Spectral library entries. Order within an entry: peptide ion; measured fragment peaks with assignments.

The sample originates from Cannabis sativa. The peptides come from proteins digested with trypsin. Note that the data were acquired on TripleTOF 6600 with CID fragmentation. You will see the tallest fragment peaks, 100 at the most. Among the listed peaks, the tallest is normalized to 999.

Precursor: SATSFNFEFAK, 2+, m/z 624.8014
115.088 19
116.068 28
120.080 373 imm F
127.085 46
129.100 121 y1-H2O
130.086 71 y1-NH3
131.081 705 a2
136.075 43
143.081 53
145.063 19
145.097 19
147.111 160 y1
157.103 19
159.076 531 b2
161.091 151 internal TS-CO
171.075 115 internal TS-H2O
173.096 37
189.085 105 internal TS
207.112 68
214.120 73
215.103 59
216.100 19
218.149 172 y2
234.123 40 internal FN-CO
235.104 65
242.115 96 b3-H2O
245.090 19
249.120 22 internal FE-CO
260.123 207 b3
262.118 131 internal FN
277.115 56 internal FE
283.145 19
284.123 25
301.151 22
311.142 53
318.145 53
329.146 124 b4-H2O
331.133 19
336.173 19
347.152 19 b4
349.145 40
364.162 28
365.216 335 y3
391.164 96
409.189 22
424.185 25 internal FEF
450.203 53
451.720 31 y7++
458.202 31
476.213 25 b5-H2O
476.237 56
476.259 22 y4-H2O
493.213 22
494.253 213 y4
495.221 31 internal FEFA
510.229 22
514.746 34
521.195 57
527.753 25
536.747 28
536.760 47 y9-H2O++
538.227 115 internal FNFE
545.772 19 y9++
547.242 19
547.282 102
562.212 25
566.277 25
572.265 46 y10-H2O++
579.263 19
580.247 22
597.250 31
597.280 22
597.793 19
607.260 62
608.235 34
609.269 37
615.790 68 p-H2O++
641.326 391 y5
720.354 22
738.333 71 y6-NH3
738.366 28
755.365 747 y6
756.340 22
763.318 22
766.324 19
791.393 28
843.384 22
866.368 34 b8-H2O
902.432 869 y7
902.521 22
903.449 62
971.451 59 y8-H2O
989.466 999 y8
990.481 74
1054.505 22
1072.466 22
1072.520 34 y9-H2O
1090.519 675 y9
1100.471 25
1100.524 25
Estimated probability: 0.99

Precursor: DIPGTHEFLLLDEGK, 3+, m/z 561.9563
110.068 90 imm H
115.047 30
119.046 30
120.082 226 imm F
127.085 75
128.072 75
129.071 30
129.104 106
130.085 60 y1-NH3
131.083 45
134.094 30
136.074 136
141.102 45
147.110 30 y1
152.059 30
158.093 30
159.091 45
183.114 30
200.112 30
201.124 999 a2
204.130 106 y2
212.111 45
217.067 30
227.104 30
227.171 30
229.108 30
229.123 60 b2
235.105 30
239.099 30
242.077 30
243.151 30
244.060 30
244.162 30
249.157 30
260.116 30
267.104 30
270.147 30
272.172 30
277.102 30
283.139 45
299.150 30
302.128 60
311.140 45
312.049 30
315.164 90 y3-H2O
316.175 30
319.103 30
335.156 30
346.113 30
349.166 60
362.163 30
390.216 45
391.699 30
392.512 30
393.186 30 internal PGTH
393.205 30
407.232 30
417.059 30
438.193 30
448.187 30
448.205 30 y4
449.199 45 b8++
470.185 30
474.190 30
479.184 30
482.272 30
485.918 45 y13+++
492.276 30
501.315 30
513.273 30
515.286 30
516.249 30
522.225 136 internal PGTHE
535.138 30
543.183 30
543.276 30 y5-H2O
549.735 30
553.229 30
558.234 30
571.227 30
577.312 30
587.738 45
611.276 30
640.344 45
669.292 60 internal PGTHEF
672.306 60
674.368 45 y6
679.846 60 y12++
684.231 45
707.810 166
708.332 75
720.324 45
728.377 500 y13++
782.374 136
787.444 45 y7
795.353 45
895.473 60
934.508 136 y8
935.553 45
1008.564 45
Estimated probability: 0.95

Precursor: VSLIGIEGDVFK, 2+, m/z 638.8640
110.070 164
113.080 41
116.070 41
120.080 267 imm F
127.087 103
129.103 82 y1-H2O
130.054 41
130.066 41
132.078 41
133.065 144
136.075 82
147.115 123 y1
157.100 41
159.087 103
159.115 185 a2
166.059 82
166.085 41
167.086 62
169.091 82
169.139 41
175.145 41
180.066 41
183.055 41
187.085 41
187.114 205
195.115 41
198.122 41
199.179 144
200.134 41
201.127 185
207.112 41
212.069 41
212.096 82
212.107 41
214.117 41
215.140 41
227.105 62
233.165 41
235.116 41
242.082 41
242.118 41
244.165 62
246.182 41
249.111 41
249.156 62
257.133 41
260.085 41
268.110 41
271.132 82
282.183 329 b3-H2O
282.215 41
284.194 41 internal LIG
294.181 103 y2
298.099 41
300.189 103 b3
306.151 41
311.120 41
314.196 41
316.135 41
318.107 41
324.175 41
325.196 62
343.156 62
343.228 41
345.174 41
357.168 62
363.182 41
376.198 41
384.157 41
385.269 62
393.247 62 y3
405.740 41
408.222 41
416.103 41
421.284 41
425.254 41
439.163 62
446.097 41
449.188 82
565.299 82 y5
571.286 103
616.374 62
694.314 62
694.351 123 y6
696.399 62
710.357 62
713.433 144
714.403 62
714.423 103
765.296 62
807.439 144 y7
848.421 62
864.446 999 y8
877.348 62
977.509 123
977.550 349
1090.605 62 y10
1177.607 62
1177.643 82 y11
1212.620 62
Estimated probability: 0.99

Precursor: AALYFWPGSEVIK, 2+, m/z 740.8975
100.071 24
120.082 59 imm F
129.103 36 y1-H2O
130.068 83
136.077 214 imm Y
137.079 36 imm Y M+1
143.080 48 b2
147.108 24
159.094 48 imm W
168.069 24
171.072 24
175.089 36
200.120 24
200.144 24
217.138 36
224.102 24
226.163 24
228.136 71
228.166 59 a3
233.121 24
242.118 48
247.131 24
249.156 71
256.160 268
256.180 48
258.160 24
260.197 48 y2
277.154 131
283.145 71
290.151 24
292.124 24
316.152 24
329.161 24
332.155 24
334.159 24
338.164 24
343.162 24
351.214 24
353.138 24
358.209 36
359.264 24 y3
371.149 36
371.163 48
374.186 24
375.214 36
379.193 24
379.234 24
380.163 36
382.176 24
384.165 24
388.190 36
391.233 59
403.237 48
405.190 48
408.175 24
412.169 24
419.237 24
424.227 24
425.215 24
429.216 24
441.225 24
442.223 83
442.233 24
442.257 24
446.226 24
452.198 59
453.209 48
463.178 24
468.077 24
470.212 71
470.236 48
497.230 36
502.312 24
503.300 24
509.236 24
530.203 24
538.264 24
538.293 48
544.255 24
558.246 24
560.303 24
575.329 36 y5
583.317 214
611.285 36
656.304 71
729.409 999 y7
729.449 118
729.481 36
752.374 36 b6
769.403 48
915.493 250 y8
915.527 59
915.541 48
916.471 83
1062.504 36
1062.557 202 y9
1063.577 36
1225.562 36
1225.618 83 y10
1225.650 36
Estimated probability: 0.99